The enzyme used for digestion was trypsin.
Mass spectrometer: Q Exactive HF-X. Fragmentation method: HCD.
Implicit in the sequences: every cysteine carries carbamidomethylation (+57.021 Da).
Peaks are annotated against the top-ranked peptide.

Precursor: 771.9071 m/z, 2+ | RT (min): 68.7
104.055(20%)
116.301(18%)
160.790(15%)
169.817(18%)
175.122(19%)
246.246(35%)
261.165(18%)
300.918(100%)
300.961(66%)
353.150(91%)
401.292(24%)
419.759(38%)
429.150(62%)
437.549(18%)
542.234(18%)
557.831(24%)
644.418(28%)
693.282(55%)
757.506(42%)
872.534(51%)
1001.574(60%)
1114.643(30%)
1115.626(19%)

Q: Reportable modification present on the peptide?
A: Yes. Reportable: cyclisation to pyroglutamate on the N-terminus.

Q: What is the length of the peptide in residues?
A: 13 amino acid residues.

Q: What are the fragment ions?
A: 175.12: y1 +R, 401.29: y3 +LL, 644.42: y5 +KD, 757.51: y6 +L, 872.53: y7 +D, 1001.57: y8 +E, 1114.64: y9 +L, 557.83: y9²⁺, 429.15: b4, 542.23: b5 +L, 104.06: immonium M

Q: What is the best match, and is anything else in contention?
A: [Gln->pyro-Glu]-QDAMLEDLKDLLR
Match probability: 99%
Close rivals: none close

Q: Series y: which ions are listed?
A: y1, y3, y5, y6, y7, y8 and y9.

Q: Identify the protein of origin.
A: Putative promiscuous peptidase/deacylase (BTBSAS_100030, A0A2X0S351, Brochothrix thermosphacta), residues 14 to 26 (other genes whose proteins hold it: 1).

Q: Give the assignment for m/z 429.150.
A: mz=429.150; ion=b4; description=the first 4 residues (QDAM), charge 1+

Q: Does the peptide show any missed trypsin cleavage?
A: Yes, 1: after K9.